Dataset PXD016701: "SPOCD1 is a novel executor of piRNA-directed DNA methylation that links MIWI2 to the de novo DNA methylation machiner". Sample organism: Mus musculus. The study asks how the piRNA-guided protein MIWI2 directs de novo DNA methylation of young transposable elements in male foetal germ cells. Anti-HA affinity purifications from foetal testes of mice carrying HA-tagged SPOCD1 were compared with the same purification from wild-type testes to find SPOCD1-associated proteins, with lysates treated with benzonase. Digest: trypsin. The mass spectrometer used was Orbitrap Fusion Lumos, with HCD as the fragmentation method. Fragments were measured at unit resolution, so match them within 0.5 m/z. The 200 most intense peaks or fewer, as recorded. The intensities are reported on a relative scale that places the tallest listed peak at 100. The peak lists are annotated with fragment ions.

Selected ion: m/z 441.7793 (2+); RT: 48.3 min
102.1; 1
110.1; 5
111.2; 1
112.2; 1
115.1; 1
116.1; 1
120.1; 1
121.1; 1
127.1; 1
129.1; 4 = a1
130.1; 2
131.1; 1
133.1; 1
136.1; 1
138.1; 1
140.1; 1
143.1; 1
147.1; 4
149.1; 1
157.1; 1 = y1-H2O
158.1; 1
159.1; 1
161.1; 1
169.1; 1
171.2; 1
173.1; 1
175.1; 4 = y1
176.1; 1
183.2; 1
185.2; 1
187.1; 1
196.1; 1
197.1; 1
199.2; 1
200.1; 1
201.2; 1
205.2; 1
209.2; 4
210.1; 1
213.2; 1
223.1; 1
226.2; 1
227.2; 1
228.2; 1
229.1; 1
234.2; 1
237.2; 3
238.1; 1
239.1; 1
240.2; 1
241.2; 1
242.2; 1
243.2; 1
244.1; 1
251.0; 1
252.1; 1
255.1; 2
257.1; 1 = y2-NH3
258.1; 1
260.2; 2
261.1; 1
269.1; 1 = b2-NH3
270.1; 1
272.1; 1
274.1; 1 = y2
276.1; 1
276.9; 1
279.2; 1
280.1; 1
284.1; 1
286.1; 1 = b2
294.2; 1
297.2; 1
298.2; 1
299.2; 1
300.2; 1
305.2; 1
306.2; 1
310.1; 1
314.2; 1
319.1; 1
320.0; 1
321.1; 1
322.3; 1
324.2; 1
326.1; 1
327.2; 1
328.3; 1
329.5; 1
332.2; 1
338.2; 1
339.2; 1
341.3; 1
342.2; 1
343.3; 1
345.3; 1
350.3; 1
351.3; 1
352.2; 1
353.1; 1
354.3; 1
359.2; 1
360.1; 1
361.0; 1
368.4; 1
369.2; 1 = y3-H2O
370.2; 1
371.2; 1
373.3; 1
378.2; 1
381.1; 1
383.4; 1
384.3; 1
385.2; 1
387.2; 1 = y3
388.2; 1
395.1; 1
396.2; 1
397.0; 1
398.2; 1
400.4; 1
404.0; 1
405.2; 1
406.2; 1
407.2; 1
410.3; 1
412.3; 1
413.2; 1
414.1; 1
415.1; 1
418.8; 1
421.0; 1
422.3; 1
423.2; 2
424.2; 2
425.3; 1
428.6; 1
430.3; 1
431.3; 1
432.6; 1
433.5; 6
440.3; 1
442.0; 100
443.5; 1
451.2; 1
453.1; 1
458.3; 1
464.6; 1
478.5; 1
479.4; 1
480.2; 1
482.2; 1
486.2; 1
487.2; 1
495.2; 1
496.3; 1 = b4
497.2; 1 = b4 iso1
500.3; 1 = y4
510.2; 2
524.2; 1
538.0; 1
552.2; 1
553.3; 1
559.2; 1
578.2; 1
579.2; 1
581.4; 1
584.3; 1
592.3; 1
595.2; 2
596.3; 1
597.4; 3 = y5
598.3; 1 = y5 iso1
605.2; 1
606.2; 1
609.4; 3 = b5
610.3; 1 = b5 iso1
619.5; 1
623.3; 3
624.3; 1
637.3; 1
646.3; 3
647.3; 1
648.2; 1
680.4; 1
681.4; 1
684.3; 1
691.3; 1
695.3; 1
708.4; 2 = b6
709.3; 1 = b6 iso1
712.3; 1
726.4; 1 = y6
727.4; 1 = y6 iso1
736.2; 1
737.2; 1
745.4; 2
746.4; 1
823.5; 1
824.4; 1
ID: REPLLVR
Reliability: 0.99
PTMs: none; Formula: C39H71N13O10; Error: -0.7 ppm; Matched intensity: 12%; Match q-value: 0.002; Protein match: 3-hydroxy-3-methylglutaryl-coenzyme A reductase (Hmgcr, Q01237); Protein positions: 371-377; Protein's organism: Mus musculus; Neutral mass: 881.544 Da; Order not fixed by the main ion series: none